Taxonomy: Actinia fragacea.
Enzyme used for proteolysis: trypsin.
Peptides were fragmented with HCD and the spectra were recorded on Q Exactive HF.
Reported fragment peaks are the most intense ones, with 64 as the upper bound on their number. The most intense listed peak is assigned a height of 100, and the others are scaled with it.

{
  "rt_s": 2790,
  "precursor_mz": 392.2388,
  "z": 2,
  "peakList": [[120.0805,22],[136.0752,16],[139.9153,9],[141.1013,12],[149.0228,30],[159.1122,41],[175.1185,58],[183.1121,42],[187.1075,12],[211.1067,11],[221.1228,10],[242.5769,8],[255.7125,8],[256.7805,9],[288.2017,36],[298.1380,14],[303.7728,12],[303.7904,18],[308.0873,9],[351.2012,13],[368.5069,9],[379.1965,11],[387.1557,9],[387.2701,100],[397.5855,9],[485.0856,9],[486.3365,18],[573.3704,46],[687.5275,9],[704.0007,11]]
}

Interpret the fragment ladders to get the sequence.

A neutral mass of 782.463 Da follows from the precursor at m/z 392.2388 with charge 2+.

y-ion ladder, read starting at the C-terminus, from H2O plus a proton (19.018):
y1 175.1185: +156.1007 = R
y2 288.2017: +113.0832 = L/I
y3 387.2701: +99.0684 = V
y4 486.3365: +99.0664 = V
y5 573.3704: +87.0339 = S
From the end of the y ladder to the whole peptide (MH+): 210.10 = a gap, not read here

b series from the N-terminal end, starting value H+ (1.007):
b ion 211.1067: +210.0994 = a gap, not read here
b ion 298.1380: +87.0313 = S

From these steps alone: [gap 210.0994]SVVLR. L = Leu or Ile.

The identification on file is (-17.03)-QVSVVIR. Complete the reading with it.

- (-17.03)-QV: calculated 210.100, observed 210.0994
The peptide's calculated mass is 782.465 Da.

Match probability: 99%
Ion assignments:
387.27: y3+
175.12: y1+
573.37: y5+
183.11: a2+
159.11: int. VS-CO
288.20: y2+
486.34: y4+
298.14: b3+
187.11: int. VS
211.11: b2+
379.20: b4-H2O+